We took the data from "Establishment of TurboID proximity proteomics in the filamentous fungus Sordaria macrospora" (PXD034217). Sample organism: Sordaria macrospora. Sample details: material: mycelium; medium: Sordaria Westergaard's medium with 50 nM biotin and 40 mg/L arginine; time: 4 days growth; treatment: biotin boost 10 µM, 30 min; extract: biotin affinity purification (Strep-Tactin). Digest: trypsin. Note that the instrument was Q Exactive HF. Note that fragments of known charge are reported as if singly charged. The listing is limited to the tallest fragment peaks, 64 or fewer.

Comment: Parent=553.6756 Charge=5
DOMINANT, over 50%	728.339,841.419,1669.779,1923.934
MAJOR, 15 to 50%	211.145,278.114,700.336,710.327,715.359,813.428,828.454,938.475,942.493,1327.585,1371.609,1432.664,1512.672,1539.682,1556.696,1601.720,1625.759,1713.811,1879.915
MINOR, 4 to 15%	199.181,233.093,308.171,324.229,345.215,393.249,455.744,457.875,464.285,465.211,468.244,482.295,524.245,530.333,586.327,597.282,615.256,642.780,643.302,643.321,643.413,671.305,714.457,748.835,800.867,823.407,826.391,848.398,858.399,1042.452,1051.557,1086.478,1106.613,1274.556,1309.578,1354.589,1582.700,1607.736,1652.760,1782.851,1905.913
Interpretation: LGHSEFGLPILSAAPSTPGTPVESSFK + a calcium ion in place of two protons (+37.947 Da) (site open) - uncertain
Observed mass: 2763.342 Da
Labelled peaks: 468.24 [y4], 1086.48 [y10], 1274.56 [y12], 1371.61 [y13], 800.87 [y16++], 1713.81 [y17], 1923.93 [y19], 308.17 [b3], 524.25 [b5], 671.31 [b6], 728.34 [b7], 841.42 [b8], 938.48 [b9], 1051.56 [b10], 1354.59 [y13-NH3], 748.84 [y15-NH3++], 1582.70 [y16-H2O], 848.40 [y17-H2O++], 1905.91 [y19-H2O], 710.33 [b7-H2O], 823.41 [b8-H2O], 643.32 [a6], 700.34 [a7], 813.43 [a8], 211.15 [LP internal], 324.23 [LPI internal], 482.30 [PILSA internal]